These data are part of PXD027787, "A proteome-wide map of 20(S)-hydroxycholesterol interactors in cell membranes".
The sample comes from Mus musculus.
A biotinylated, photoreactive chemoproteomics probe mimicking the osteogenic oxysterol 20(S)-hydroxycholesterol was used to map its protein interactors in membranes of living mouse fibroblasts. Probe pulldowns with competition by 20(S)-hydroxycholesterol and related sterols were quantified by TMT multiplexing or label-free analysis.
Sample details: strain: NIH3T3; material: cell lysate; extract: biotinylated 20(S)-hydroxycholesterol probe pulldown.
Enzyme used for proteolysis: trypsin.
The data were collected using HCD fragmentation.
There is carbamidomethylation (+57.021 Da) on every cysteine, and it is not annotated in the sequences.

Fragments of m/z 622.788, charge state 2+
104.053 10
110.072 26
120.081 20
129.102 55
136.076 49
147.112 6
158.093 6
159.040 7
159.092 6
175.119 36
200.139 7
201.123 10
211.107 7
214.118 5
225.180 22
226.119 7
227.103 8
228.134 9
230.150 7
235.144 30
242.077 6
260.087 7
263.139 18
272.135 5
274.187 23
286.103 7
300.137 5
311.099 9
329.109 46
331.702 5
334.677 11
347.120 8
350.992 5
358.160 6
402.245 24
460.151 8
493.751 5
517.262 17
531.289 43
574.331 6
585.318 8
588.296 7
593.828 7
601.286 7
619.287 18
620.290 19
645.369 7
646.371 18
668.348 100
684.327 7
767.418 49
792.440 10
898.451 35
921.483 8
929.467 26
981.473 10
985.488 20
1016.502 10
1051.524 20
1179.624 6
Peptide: [Carbamyl]-DTSMVHELNR - fairly high, 90%
Modified residues: carbamylation on the N-terminus; Elemental formula: C49H81N17O19S; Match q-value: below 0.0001; Taxon: Mus musculus; Observed mass: 1243.561 Da; Order taken from the database: L8-N9
What each peak is: 104.053 -> imm(M), 110.072 -> imm(H), 158.093 -> y1-NH3, 159.040 -> b1, 175.119 -> y1, 200.139 -> int LN-CO, 228.134 -> int LN, 242.077 -> b2-H2O, 260.087 -> b2, 272.135 -> y2-NH3, 329.109 -> b3-H2O, 334.677 -> y5^2, 347.120 -> b3, 402.245 -> y3, 460.151 -> b4-H2O, 531.289 -> y4, 668.348 -> y5, 767.418 -> y6, 898.451 -> y7, 985.488 -> y8